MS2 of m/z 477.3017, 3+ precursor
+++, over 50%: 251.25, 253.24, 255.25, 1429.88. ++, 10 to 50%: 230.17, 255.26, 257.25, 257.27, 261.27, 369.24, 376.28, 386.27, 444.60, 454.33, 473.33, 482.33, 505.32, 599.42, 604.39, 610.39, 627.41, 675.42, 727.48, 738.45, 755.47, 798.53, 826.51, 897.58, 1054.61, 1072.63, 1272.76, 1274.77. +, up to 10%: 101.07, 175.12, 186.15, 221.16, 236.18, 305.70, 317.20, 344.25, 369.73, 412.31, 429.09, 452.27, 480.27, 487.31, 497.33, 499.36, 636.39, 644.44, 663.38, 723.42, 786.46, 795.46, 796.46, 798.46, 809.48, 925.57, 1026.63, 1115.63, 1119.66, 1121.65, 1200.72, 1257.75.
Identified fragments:
376.28 → y1 +K[TMT6plex]
505.32 → y2 +E
604.39 → y3 +V
675.42 → y4 +A
386.27 → b1 +[TMT6plex]-R
499.36 → b2 +I
627.41 → b3 +Q
755.47 → b4 +Q
826.51 → b5 +A
925.57 → b6 +V
1054.61 → b7 +E
487.31 → y2-H2O
786.46 → y5-NH3
482.33 → b2-NH3
610.39 → b3-NH3
305.70 → b3-NH3²⁺
738.45 → b4-NH3
369.73 → b4-NH3²⁺
809.48 → b5-NH3
599.42 → a3
727.48 → a4
897.58 → a6
1026.63 → a7
1429.88 → p
101.07 → imm. Q
230.17 → tag ion
Best candidate: [TMT6plex]-RIQQAVEK[TMT6plex]
Posterior probability: 99%
Competing matches: none close
Molecular formula: C57[13C]8H114N16[15N]2O17 | Calculated monoisotopic mass: 1428.8818 Da | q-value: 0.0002 | Neutral mass: 1428.883 Da

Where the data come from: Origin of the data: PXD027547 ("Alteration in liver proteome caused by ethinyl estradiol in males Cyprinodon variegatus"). This sample is of Cyprinodon variegatus origin. Conditions of this sample: run type: fraction series; material: liver; sex: male; TMT mix: 5 ethinyl estradiol 100 ng/L pools and 5 solvent control (DMSO) pools; time: 7 days exposure. Protease: trypsin. MS/MS acquired on LTQ Orbitrap Elite.